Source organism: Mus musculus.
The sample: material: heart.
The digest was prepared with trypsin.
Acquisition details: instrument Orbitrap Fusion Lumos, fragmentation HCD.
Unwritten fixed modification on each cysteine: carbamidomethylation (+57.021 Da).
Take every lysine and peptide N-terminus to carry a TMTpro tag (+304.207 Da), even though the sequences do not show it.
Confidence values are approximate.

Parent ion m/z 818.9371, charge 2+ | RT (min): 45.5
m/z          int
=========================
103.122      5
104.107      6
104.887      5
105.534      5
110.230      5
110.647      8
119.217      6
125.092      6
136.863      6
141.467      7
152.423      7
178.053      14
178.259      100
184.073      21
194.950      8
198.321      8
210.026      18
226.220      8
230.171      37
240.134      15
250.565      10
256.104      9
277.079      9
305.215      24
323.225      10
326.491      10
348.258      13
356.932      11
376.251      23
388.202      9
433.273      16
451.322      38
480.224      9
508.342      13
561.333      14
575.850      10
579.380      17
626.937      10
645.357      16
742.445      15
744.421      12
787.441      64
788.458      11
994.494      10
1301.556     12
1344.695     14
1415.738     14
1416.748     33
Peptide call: AGM(+15.99)EWYQK (0.98)
Mods: oxidation on M3
Theoretical neutral mass: 1635.8576 Da
Backbone bonds with an ion: 5 of 7
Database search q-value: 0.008
Order not fixed by the main ion series: M3-W5
Annotated peaks:
whole tag: 305.215
a1: 348.258
b1: 376.251
b2: 433.273
y1: 451.322
y2: 579.380
b4-CH4SO: 645.357
y3: 742.445
b6-CH4SO: 994.494